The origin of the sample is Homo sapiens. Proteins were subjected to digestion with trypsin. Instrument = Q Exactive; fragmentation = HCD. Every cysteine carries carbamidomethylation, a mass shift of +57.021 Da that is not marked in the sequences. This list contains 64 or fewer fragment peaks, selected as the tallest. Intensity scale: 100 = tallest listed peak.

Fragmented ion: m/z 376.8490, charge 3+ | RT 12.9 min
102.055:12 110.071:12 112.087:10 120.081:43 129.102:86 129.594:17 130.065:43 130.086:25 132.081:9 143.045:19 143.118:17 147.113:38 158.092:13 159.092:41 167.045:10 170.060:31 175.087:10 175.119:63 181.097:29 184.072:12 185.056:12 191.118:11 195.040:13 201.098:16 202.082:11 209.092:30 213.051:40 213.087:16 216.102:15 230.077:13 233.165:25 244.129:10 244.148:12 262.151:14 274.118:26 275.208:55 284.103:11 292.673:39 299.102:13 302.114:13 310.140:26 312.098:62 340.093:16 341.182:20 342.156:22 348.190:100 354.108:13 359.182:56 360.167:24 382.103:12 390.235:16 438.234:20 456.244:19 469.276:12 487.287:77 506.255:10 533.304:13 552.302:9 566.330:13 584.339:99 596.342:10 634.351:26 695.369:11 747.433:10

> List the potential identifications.
NDWEPPDKK
Confidence: 99%

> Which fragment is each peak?
348.190 [y6-H2O++] | 584.339 [y5+] | 129.102 [y1-H2O+] | 487.287 [y4+] | 275.208 [y2+] | 159.092 [Imm-W] | 213.051 [b2-NH3+] | 292.673 [y5++] | 147.113 [y1+] | 310.140 [int PPD] | 130.086 [y1-NH3+] | 341.182 [int PDK] | 438.234 [int PPDK] | 129.594 [y2-NH3++] | 390.235 [y3+] | 230.077 [b2+] | 566.330 [y5-H2O+] | 244.148 [y4++] | 102.055 [Imm-E] | 469.276 [y4-H2O+] | 202.082 [a2+] | 695.369 [y6-H2O+]

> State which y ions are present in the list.
y1, y2, y3, y4 and y5.